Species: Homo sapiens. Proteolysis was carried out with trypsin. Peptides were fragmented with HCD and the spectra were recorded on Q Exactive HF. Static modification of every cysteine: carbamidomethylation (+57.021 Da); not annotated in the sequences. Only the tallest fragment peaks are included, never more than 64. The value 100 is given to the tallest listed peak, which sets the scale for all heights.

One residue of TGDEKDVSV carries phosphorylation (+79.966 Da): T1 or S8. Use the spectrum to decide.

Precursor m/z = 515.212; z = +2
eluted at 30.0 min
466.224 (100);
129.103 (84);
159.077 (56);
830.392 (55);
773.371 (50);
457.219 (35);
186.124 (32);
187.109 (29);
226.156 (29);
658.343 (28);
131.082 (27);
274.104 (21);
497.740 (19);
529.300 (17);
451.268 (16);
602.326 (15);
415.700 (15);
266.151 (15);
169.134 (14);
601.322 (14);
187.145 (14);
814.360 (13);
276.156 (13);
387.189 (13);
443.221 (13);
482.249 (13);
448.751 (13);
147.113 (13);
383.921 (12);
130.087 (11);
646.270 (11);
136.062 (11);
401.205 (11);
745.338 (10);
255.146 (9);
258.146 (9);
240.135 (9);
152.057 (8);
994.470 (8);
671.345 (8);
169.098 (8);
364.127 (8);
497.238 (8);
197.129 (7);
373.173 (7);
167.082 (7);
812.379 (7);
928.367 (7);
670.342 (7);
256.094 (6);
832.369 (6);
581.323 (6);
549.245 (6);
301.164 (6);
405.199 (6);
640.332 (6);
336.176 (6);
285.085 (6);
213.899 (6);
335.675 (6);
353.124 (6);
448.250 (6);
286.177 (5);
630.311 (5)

The observation of b2 at 159.077, b3 at 274.104 and b6 at 646.270 is consistent with S8 and inconsistent with T1. So it is S8: TGDEKDVS[Phospho]V.

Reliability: 99%
Peak assignments:
| m/z | ion |
|---|---|
| 285.085 | y2 |
| 928.367 | y8 |
| 159.077 | b2 |
| 274.104 | b3 |
| 646.270 | b6 |
| 745.338 | b7 |
| 373.173 | b7++ |
| 187.109 | y2-H3PO4 |
| 286.177 | y3-H3PO4 |
| 401.205 | y4-H3PO4 |
| 529.300 | y5-H3PO4 |
| 658.343 | y6-H3PO4 |
| 773.371 | y7-H3PO4 |
| 387.189 | y7-H3PO4++ |
| 830.392 | y8-H3PO4 |
| 415.700 | y8-H3PO4++ |
| 256.094 | b3-H2O |
| 814.360 | b8-H3PO4 |
| 131.082 | a2 |
| 466.224 | precursor-H3PO4++ |
| 240.135 | int(EK-H2O) |
| 258.146 | int(EK) |